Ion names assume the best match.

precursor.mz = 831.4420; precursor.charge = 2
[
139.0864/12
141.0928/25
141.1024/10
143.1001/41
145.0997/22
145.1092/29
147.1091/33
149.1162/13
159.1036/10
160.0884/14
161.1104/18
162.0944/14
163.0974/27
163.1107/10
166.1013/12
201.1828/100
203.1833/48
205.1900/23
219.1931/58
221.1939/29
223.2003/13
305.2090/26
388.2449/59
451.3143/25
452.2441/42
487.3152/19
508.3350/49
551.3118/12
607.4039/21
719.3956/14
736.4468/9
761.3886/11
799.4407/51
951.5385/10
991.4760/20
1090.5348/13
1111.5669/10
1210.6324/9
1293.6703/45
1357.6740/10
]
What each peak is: 305.2090 is cleaved tag; 451.3143 is y1; 452.2441 is b1; 487.3152 is b2-CH4SO; 508.3350 is y2; 551.3118 is b2; 607.4039 is y3; 736.4468 is y4; 761.3886 is b4-CH4SO; 799.4407 is precursor-CH4SO²⁺; 951.5385 is y6; 991.4760 is b6-CH4SO; 1111.5669 is y7; 1210.6324 is y8
Leading candidate: (itraq8)-M(ox)VC(cam)NTEVGK(itraq8), firm
Calculated monoisotopic mass: 1660.8738 Da; Bonds covered: 7 of 8

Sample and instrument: Organism: Microcystis aeruginosa. The sample: strain: FACHB-905; material: cells; medium: BG-11 with varied phosphorus; time: 7 days; mixed conditions: phosphorus 5.4 mg/L (2 replicates), 0.054 mg/L (3 replicates), 0 mg/L (3 replicates); fraction: SCX fraction 7. The digesting enzyme was trypsin. Acquisition: HCD on Q Exactive HF.